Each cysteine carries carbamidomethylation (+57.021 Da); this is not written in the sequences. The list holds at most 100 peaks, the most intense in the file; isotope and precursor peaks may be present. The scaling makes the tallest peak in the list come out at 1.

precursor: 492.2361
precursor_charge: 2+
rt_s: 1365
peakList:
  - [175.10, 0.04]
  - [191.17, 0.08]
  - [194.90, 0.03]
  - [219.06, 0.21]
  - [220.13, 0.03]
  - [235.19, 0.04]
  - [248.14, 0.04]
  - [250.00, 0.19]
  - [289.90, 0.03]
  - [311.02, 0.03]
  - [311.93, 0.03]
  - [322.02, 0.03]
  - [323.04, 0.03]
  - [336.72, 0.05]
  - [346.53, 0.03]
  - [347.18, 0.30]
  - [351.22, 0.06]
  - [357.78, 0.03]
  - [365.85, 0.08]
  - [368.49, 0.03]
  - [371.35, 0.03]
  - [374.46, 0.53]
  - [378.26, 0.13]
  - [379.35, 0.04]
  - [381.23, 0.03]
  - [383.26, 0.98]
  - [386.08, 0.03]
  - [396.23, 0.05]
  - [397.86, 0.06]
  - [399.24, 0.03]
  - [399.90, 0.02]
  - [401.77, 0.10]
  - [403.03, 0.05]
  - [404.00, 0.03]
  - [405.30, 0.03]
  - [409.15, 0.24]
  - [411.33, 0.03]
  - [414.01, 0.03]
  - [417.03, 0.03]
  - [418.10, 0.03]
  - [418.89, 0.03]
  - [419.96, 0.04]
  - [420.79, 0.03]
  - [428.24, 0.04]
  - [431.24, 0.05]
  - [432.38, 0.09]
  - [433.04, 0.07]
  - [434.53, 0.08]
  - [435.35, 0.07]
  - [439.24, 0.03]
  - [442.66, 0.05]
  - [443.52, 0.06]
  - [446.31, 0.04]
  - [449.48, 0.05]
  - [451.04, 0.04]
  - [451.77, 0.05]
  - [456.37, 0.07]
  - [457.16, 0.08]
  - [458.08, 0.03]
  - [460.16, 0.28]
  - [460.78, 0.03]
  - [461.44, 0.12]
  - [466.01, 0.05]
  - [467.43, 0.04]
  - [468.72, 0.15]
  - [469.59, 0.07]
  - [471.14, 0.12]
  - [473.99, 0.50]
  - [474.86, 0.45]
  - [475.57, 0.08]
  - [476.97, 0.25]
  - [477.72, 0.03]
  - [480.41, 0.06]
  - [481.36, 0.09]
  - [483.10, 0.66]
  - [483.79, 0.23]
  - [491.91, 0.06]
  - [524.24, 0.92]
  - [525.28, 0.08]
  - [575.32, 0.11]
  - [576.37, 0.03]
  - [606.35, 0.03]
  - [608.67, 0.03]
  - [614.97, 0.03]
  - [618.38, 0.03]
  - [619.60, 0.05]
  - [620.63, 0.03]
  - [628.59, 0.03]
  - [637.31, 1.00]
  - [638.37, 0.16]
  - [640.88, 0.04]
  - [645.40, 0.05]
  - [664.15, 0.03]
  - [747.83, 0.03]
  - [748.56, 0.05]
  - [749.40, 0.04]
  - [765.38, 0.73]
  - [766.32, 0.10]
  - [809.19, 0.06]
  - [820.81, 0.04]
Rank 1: AFQLDSM(ox)R (firm)
Mods: oxidation on M7; Elemental formula: C41H66N12O14S; Calculated mass: 982.4542 Da; Precursor error: +3.5 ppm; Matched intensity: 50%; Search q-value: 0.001; From protein: Aminopeptidase (Tb11.02.1070, Q386F5); Observed mass: 982.458 Da; Stretches of unproven order: A1-F2, S6-M7
Peak annotations:
mz,ion
175.10,y1
409.15,y3
524.24,y4
637.31,y5
765.38,y6
383.26,y6 2+
219.06,b2
347.18,b3
460.16,b4
575.32,b5
191.17,a2
483.10,prec-H2O 2+
525.28,y4 isotope
576.37,b5 isotope
638.37,y5 isotope
766.32,y6 isotope

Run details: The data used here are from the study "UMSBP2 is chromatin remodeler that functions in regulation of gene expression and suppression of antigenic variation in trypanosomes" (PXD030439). Source species: Trypanosoma brucei. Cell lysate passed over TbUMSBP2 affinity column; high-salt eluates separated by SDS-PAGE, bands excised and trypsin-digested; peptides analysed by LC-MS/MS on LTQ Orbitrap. Recorded for this sample: material: cell lysate; treatment: affinity pull-down with TbUMSBP2 bait; extract: high-salt eluate, SDS-PAGE gel band, tryptic digest. Digest: trypsin. The instrument in this experiment was LTQ Orbitrap; ions were fragmented by CID. Expect fragment mass errors of up to 0.5 m/z.